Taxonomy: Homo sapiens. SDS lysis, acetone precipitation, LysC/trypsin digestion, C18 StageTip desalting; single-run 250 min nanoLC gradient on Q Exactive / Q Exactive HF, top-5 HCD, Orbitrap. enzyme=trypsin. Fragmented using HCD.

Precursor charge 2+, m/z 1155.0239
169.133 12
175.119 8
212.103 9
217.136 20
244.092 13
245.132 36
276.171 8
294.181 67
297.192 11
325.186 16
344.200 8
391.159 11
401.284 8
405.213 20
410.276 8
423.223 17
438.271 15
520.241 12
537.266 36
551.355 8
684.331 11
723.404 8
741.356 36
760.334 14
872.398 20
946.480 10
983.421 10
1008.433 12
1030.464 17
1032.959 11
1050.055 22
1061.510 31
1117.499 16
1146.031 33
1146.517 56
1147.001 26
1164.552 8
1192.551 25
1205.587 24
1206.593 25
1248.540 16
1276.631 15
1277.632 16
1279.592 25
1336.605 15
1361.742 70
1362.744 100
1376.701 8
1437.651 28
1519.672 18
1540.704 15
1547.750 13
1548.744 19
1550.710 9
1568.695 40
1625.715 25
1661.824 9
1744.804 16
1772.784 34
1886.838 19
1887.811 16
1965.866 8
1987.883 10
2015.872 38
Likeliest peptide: LMVSMLDRDMSGTMGFNEFK (near certain)
Mods: none; Calculated monoisotopic mass: 2308.0360 Da; Error: -1.2 ppm; Cleavages seen: 14 of 19
Assignments: a2 217.14, int NE 244.09, b2 245.13, y2-H2O 276.17, y2 294.18, b3 344.20, int FNE 391.16, y3-H2O 405.21, y3 423.22, y4-NH3 520.24, y4 537.27, y5 684.33, y6 741.36, y13²⁺ 760.33, y7 872.40, b8 946.48, y17²⁺ 983.42, b18²⁺ 1008.43, y9 1030.46, y18²⁺ 1032.96, b9 1061.51, y10 1117.50, precursor-H2O²⁺ 1146.03, precursor-NH3²⁺ 1146.52, a10 1164.55, b10 1192.55, y11 1248.54, b11 1279.59, b12 1336.61, b13 1437.65, y13 1519.67, a14 1540.70, b14 1568.70, b15 1625.72, b16 1772.78, b17 1886.84, y17 1965.87, a18 1987.88, b18 2015.87